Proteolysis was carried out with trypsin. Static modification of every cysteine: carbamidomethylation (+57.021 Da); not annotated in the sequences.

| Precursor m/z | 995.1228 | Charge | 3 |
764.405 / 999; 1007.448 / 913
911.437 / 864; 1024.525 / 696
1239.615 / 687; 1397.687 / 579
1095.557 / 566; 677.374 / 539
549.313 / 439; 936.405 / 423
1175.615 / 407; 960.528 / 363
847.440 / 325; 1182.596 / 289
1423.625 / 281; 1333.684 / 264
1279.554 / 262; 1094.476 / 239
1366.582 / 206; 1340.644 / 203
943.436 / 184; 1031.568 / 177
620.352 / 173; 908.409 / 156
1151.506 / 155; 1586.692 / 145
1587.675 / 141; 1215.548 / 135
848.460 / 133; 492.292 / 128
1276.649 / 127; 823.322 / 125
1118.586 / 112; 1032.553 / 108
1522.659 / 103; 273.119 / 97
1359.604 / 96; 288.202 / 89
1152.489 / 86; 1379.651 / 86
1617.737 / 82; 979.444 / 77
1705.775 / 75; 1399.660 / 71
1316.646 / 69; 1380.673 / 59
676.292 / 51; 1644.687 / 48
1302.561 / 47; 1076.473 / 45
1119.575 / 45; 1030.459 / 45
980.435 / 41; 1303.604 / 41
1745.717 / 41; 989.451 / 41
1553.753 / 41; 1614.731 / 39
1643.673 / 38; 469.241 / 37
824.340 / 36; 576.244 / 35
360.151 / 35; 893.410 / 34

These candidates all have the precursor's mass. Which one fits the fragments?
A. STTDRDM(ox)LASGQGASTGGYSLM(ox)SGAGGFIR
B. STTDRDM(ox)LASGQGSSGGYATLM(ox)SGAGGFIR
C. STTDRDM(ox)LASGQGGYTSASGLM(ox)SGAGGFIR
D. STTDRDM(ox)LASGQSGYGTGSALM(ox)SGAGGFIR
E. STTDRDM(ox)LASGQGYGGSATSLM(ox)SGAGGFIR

STTDRDM(ox)LASGQSGYGTGSALM(ox)SGAGGFIR, listed as D. The matched b and y ions number 17 for A, 18 for B, 19 for C, 27 for D and 17 for E.

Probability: 0.99
Assignments: {"internal SGQ": 273.12, "y2": 288.20, "internal SGQS": 360.15, "y4": 492.29, "y5": 549.31, "b11++": 576.24, "y6": 620.35, "b6": 676.29, "y7": 677.37, "y8": 764.41, "b7": 823.32, "y9-CH4SO": 847.44, "y19-NH3++": 908.41, "y9": 911.44, "b8": 936.41, "y10-CH4SO": 960.53, "a9": 979.44, "b20++": 980.44, "prec-NH3+++": 989.45, "b9": 1007.45, "y10": 1024.53, "y11-CH4SO": 1031.57, "b10-H2O": 1076.47, "b10": 1094.48, "y11": 1095.56, "y12-CH4SO": 1118.59, "b11": 1151.51, "y13-CH4SO": 1175.62, "y12": 1182.60, "y13": 1239.62, "b12": 1279.55, "y15-CH4SO": 1333.68, "y14": 1340.64, "b14-CH4SO": 1359.60, "b13": 1366.58, "y15-H2O": 1379.65, "y15-NH3": 1380.67, "y15": 1397.69, "b14": 1423.63, "b15": 1586.69, "y17": 1617.74, "b16": 1643.67, "b16 isotope": 1644.69}